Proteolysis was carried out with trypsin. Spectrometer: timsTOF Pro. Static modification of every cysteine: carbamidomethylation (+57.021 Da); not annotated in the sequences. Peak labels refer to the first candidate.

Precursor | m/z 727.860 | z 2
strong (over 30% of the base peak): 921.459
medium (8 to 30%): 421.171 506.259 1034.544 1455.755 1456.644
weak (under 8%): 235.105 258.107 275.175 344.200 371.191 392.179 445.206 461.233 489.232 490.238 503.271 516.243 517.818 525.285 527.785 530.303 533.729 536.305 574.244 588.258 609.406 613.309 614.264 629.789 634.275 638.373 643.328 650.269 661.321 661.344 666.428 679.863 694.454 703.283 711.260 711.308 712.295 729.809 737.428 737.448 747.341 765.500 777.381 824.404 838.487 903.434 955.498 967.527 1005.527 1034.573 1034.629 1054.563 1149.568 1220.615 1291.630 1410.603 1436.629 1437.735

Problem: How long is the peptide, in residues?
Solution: It has 12 residues.

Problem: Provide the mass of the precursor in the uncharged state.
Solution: 1453.705 Da. Working: subtract the proton mass 1.00728 from the m/z, then multiply by 2.

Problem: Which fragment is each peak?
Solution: {"235.105": "b2", "258.107": "internal-AAD", "371.191": "internal-AADI", "421.171": "b4", "461.233": "y7^2+", "489.232": "internal-DIPY", "516.243": "b5-H2O", "530.303": "y4", "661.344": "y5", "824.404": "y6", "921.459": "y7", "1034.544": "y8", "1149.568": "y9", "1220.615": "y10"}

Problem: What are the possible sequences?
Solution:
1) YAADIPYMQNLR, probability 99%